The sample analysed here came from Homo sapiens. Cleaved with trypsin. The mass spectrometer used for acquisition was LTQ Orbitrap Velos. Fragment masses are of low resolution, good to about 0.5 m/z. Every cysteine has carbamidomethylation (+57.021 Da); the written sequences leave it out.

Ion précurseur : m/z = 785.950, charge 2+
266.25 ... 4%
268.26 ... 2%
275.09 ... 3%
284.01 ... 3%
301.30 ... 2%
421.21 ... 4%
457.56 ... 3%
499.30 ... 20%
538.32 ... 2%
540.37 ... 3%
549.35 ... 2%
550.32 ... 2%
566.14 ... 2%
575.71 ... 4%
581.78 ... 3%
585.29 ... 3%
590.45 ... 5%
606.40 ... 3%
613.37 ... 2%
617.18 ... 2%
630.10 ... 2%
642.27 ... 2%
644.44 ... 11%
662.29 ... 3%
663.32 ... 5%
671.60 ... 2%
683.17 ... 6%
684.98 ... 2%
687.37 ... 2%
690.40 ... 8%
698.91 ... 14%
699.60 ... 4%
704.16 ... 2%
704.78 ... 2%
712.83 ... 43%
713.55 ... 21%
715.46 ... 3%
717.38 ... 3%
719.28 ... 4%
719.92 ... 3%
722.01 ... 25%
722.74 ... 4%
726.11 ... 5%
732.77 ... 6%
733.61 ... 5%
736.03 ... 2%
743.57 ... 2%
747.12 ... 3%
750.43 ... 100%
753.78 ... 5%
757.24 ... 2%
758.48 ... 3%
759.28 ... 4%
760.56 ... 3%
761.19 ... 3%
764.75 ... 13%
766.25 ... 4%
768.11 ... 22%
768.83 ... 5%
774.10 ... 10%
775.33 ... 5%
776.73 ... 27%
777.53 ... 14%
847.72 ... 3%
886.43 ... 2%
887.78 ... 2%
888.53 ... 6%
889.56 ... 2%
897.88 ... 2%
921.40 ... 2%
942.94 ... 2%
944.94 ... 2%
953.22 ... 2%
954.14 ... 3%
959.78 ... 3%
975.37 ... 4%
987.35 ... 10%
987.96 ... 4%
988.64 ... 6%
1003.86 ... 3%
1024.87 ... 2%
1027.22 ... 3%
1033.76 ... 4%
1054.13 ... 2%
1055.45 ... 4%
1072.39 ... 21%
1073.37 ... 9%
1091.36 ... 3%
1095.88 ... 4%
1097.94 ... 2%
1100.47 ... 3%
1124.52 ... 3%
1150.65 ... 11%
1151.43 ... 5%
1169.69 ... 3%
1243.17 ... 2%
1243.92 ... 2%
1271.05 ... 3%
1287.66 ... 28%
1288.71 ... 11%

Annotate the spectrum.
268.26 is b2-NH3; 284.01 is y2; 421.21 is y3; 499.30 is b4; 644.44 is b5-H2O or b10++; 662.29 is b5; 683.17 is y5; 698.91 is y11-H2O++; 712.83 is b11++; 776.73 is prec-H2O++; 888.53 is b7; 889.56 is b7 isotope; 987.35 is b8; 1072.39 is y8; 1073.37 is y8 isotope; 1150.65 is b9; 1287.66 is b10; 1288.71 is b10 isotope

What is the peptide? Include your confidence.
  RKVDYILVYHHK, near certain, 99%

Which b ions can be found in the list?
b4, b5, b7, b8, b9, b10 and b11.

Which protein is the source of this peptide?
Anoctamin-1 (ANO1, Q5XXA6), residues 60 to 71.

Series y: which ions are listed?
y2, y3, y5 and y8.

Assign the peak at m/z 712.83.
The peak at m/z 712.83 is b11++: the first 11 residues (RKVDYILVYHH), charge 2+.